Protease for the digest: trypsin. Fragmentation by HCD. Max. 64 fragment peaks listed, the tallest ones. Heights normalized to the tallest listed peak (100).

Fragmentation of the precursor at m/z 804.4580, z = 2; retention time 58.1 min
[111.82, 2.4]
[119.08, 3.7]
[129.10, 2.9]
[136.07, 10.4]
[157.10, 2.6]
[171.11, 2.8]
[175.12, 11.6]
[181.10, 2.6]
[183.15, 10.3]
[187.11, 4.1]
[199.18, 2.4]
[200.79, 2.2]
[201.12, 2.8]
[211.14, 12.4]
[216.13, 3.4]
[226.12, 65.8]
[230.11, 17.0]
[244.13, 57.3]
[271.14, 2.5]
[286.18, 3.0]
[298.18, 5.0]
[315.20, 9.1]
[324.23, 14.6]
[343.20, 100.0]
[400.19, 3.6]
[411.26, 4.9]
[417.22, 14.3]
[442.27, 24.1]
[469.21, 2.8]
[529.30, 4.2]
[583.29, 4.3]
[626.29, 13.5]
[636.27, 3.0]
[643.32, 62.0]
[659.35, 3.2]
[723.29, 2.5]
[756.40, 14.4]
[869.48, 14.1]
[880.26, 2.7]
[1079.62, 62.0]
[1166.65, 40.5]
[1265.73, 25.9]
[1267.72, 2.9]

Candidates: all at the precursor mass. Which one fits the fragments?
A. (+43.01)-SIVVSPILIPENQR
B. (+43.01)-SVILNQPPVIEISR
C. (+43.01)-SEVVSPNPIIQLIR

(+43.01)-SIVVSPILIPENQR, choice A. Matching b and y ions: 12 for A, 4 for B and 1 for C.

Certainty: 0.99
Peak identities: y1 = 175.12; y3 = 417.22; y5 = 643.32; y6 = 756.40; y7 = 869.48; y9 = 1079.62; y10 = 1166.65; y11 = 1265.73; b2 = 244.13; b3 = 343.20; b4 = 442.27; b5 = 529.30; y3-NH3 = 400.19; y5-NH3 = 626.29; b2-H2O = 226.12; a2 = 216.13; a3 = 315.20; int. PI-CO = 183.15; int. VS = 187.11; int. PI = 211.14; int. VVS = 286.18; int. SPI = 298.18; int. PIL = 324.23; int. SPIL = 411.26